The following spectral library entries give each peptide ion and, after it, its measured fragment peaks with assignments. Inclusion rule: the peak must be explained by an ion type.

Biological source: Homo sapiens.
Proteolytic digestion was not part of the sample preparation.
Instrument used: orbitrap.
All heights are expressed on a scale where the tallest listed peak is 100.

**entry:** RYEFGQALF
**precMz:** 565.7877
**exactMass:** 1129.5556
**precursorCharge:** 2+
(86.097, 100) immonium L/I
(852.400, 91) b7
(824.408, 68) a7
(781.364, 64) b6
(120.081, 53) immonium F
(166.087, 43) y1
(937.488, 20) a8
(596.285, 16) b4
(653.304, 16) b5
(965.485, 14) b8
(327.156, 14) b5²⁺
(753.370, 12) a6
(449.216, 11) b3
(84.044, 11) immonium E-H2O
(279.170, 9) y2
(101.072, 9) immonium Q
(186.088, 7) internal GQ
(426.703, 7) b7²⁺
(136.076, 7) immonium Y
(157.134, 6) internal AL-CO
(257.124, 5) internal GQA
(764.340, 4) b6-NH3
(185.129, 4) internal AL
(391.186, 4) b6²⁺
(333.155, 3) internal FGQ
(277.121, 2) internal EF
(298.647, 2) b4²⁺
Confidence: almost certain

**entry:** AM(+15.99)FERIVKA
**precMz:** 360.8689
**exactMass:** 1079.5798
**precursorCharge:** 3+
(84.081, 100) immonium K-NH3
(339.535, 86) prec-CH4SO³⁺
(945.552, 83) y8-CH4SO
(862.520, 71) y7
(120.081, 53) immonium F
(155.082, 52) b2-CH4SO
(86.097, 46) immonium L/I
(218.151, 45) y2
(90.056, 28) y1
(201.124, 22) y2-NH3
(219.080, 18) b2
(358.228, 18) y6²⁺
(505.280, 11) y8²⁺
(715.450, 9) y6
Confidence: almost certain

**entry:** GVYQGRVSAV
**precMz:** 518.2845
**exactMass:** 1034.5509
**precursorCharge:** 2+
(136.076, 100) immonium Y
(588.348, 57) y6
(129.103, 55) a2
(716.407, 38) y7
(879.471, 28) y8
(72.080, 26) immonium V
(699.383, 15) y7-NH3
(118.087, 14) y1
(292.130, 13) internal YQ
(157.098, 11) b2
(189.124, 6) y2
(84.045, 5) immonium Q-NH3
(159.077, 5) internal SA
(440.238, 4) y8²⁺
(661.343, 4) b6
(698.399, 4) y7-H2O
(320.162, 3) b3
(101.072, 3) immonium Q
(349.703, 3) y7-H2O²⁺
(505.254, 3) internal YQGR
(531.329, 2) y5
(342.189, 2) internal QGR
Confidence: almost certain

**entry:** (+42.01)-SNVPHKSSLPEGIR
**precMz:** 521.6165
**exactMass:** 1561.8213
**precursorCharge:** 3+
(571.322, 100) y5
(226.083, 42) b2-H2O
(986.565, 36) y9
(1220.671, 33) y11
(858.470, 31) y8
(235.120, 31) internal PH
(1123.618, 26) y10
(345.225, 19) y3
(650.364, 17) internal PHKSSL
(474.267, 15) y4
(244.093, 12) b2
(315.168, 9) a3
(771.438, 8) y7
(553.312, 7) y5-H2O
(266.162, 6) internal HK
(175.119, 6) y1
(363.215, 6) internal PHK
(207.125, 6) internal PH-CO
(861.427, 5) b8-H2O
(343.162, 5) b3
(1202.668, 5) y11-H2O
(554.297, 5) y5-NH3
(537.278, 4) internal PHKSS
(130.051, 4) b1
(684.406, 4) y6
(879.439, 3) b8
(840.461, 2) y8-H2O
(284.126, 2) internal PEG
(456.257, 2) y4-H2O
(968.557, 2) y9-H2O
(1433.801, 2) y13
(536.289, 2) b10-H2O²⁺
(974.503, 2) b9-H2O
(705.367, 1) b6
(450.249, 1) internal PHKS
Confidence: almost certain

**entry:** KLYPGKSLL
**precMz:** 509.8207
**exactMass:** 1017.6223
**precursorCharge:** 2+
(84.082, 100) immonium K-NH3
(614.389, 78) y6
(86.097, 47) immonium L/I
(283.177, 43) internal PGK
(777.456, 35) y7
(483.295, 28) internal PGKSL
(405.250, 20) b3
(136.076, 19) immonium Y
(387.240, 17) b3-H2O
(370.211, 15) internal PGKS
(101.108, 12) a1
(446.242, 12) internal YPGK
(242.187, 12) b2
(224.177, 10) b2-H2O
(225.161, 9) b2-NH3
(388.224, 9) b3-NH3
(377.257, 8) a3
(501.308, 8) prec-NH3²⁺
(132.102, 8) y1
(596.384, 6) y6-H2O
(460.315, 6) y4
(759.444, 6) y7-H2O
(687.423, 6) b6
(517.336, 6) y5
(245.187, 5) y2
(378.726, 4) b7-H2O²⁺
(307.699, 4) y6²⁺
(869.527, 4) b8-H2O
(774.453, 3) b7
Confidence: almost certain

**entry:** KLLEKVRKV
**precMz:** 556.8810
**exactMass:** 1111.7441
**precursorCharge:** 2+
(871.573, 100) y7
(84.082, 78) immonium K-NH3
(758.490, 51) y6
(984.656, 35) y8
(629.447, 31) y5
(436.292, 29) y7²⁺
(492.834, 29) y8²⁺
(548.368, 27) prec-NH3²⁺
(995.678, 27) b8
(501.351, 14) y4
(547.876, 10) prec-H2O²⁺
(242.187, 9) b2
(402.283, 9) y3
(86.097, 8) immonium L/I
(224.177, 8) b2-H2O
(101.108, 7) a1
(867.584, 7) b7
(355.271, 6) b3
(337.260, 6) b3-H2O
(199.182, 5) internal LL-CO
(484.319, 5) b4
(434.292, 5) b7²⁺
(379.750, 4) y6²⁺
(612.414, 4) b5
(489.828, 4) b8-NH3²⁺
(327.276, 3) a3
(84.045, 3) immonium E-H2O
(246.180, 3) y2
(214.192, 3) a2
(227.177, 2) internal LL
(338.245, 2) b3-NH3
(315.229, 2) y5²⁺
(711.481, 2) b6
(854.545, 2) y7-NH3
(741.469, 2) y6-NH3
(512.368, 2) internal KVRK
(466.307, 2) b4-H2O
(385.256, 2) y3-NH3
(370.744, 2) y6-H2O²⁺
(456.321, 2) a4
Confidence: almost certain